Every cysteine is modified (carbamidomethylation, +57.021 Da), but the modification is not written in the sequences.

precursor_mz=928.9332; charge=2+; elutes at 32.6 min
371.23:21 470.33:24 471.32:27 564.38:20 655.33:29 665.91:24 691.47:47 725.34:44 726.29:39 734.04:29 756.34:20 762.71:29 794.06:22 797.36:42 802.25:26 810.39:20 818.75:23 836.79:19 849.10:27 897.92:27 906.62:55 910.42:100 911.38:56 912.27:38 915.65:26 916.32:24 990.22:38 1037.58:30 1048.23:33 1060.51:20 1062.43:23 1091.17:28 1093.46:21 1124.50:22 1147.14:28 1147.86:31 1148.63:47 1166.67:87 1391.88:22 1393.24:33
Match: IDFTTIEMGGTTEDQAK (strong, 90%)
Modifications: none; Mass error: +0.5 ppm; Matched intensity: 20%; Protein: Membrane lipoprotein TpN38(B) (CLNEO_12610, A0A136WFR7); Residues whose order the peaks leave open: I1-E7, G9-K17
Annotated peaks: y6 or b6 = 691.47 | y9 = 906.62 | y10 = 1037.58 | b11-H2O = 1148.63 | y11 or b11 = 1166.67

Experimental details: Species listed for the study: Acetobacterium wieringae and Anaerotignum neopropionicum DSM 3847. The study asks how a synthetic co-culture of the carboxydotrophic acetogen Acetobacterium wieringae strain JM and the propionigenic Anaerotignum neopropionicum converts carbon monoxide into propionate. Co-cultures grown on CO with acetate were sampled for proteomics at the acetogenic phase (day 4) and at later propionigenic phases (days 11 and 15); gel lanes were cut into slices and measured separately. Sample details: strain: Acetobacterium wieringae strain JM + Anaerotignum neopropionicum DSM 3847; material: cell pellet; treatment: carbon monoxide with 20 mM acetate; medium: basal medium with 1 mM formate, 0.1 g/L yeast extract, 20 mM acetate, CO/N2/CO2 (50:30:20) headspace; time: day 4; extract: SDS lysate, in-gel trypsin digest; fraction: gel slice 2. Digest: trypsin. MS/MS on LTQ Orbitrap, fragmentation by CID. Fragment masses are of low resolution, good to about 0.5 m/z.